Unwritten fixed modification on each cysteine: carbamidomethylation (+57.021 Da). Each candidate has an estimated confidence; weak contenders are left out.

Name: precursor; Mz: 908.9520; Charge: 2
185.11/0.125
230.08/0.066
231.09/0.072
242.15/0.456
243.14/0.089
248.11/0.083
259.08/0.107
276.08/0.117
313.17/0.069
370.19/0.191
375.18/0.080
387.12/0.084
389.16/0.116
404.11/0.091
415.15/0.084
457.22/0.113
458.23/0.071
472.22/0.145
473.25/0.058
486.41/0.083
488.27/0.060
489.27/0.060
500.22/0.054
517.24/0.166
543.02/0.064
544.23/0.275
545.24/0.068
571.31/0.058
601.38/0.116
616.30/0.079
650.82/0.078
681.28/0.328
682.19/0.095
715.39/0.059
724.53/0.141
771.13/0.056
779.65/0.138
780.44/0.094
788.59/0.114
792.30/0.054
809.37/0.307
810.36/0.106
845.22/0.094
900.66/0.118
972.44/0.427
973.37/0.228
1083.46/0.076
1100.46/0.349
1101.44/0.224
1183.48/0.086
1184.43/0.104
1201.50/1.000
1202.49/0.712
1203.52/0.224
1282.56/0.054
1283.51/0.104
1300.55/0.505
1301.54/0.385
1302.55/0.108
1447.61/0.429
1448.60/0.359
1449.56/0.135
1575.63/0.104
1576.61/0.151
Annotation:
  185.11 y1 +R[Label:13C(6)15N(4)]
  313.17 y2 +Q
  457.22 y4 +SG
  544.23 y5 +S
  681.28 y6 +H
  809.37 y7 +Q
  972.44 y8 +Y
  1100.46 y9 +Q
  1201.50 y10 +T
  601.38 y10^2+
  1300.55 y11 +V
  650.82 y11^2+
  1447.61 y12 +F
  1575.63 y13 +Q
  788.59 y13^2+
  242.15 b3 +GAI
  517.24 b5 +QF
  616.30 b6 +V
  792.30 y7-NH3
  1083.46 y9-NH3
  1183.48 y10-H2O
  1184.43 y10-NH3
  1282.56 y11-H2O
  1283.51 y11-NH3
  500.22 b5-NH3
  489.27 a5
  370.19 y3 or b4
  724.53 y12^2+ or b13^2+
  845.22 y14^2+ or b8
  545.24 y5 isotope
  682.19 y6 isotope
  810.36 y7 isotope
  973.37 y8 isotope
  1101.44 y9 isotope
  1202.49 y10 isotope
  1301.54 y11 isotope
  1448.60 y12 isotope
Candidate peptides:
#1 GAIQFVTQYQHSSGQR[Label:13C(6)15N(4)] [99%]
Calculated mass: 1815.8892 Da
Precursor mass error: +0.2 ppm
Explained intensity: 76%
Bond coverage: 12 of 15
Order not shown by the fragments: G1-I3, S13-G14

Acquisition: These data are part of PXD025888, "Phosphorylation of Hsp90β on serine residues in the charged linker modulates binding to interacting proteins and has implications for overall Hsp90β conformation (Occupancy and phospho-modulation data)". The biological material was derived from Homo sapiens. The instrument was Orbitrap Fusion. Fragment tolerance: 0.5 m/z.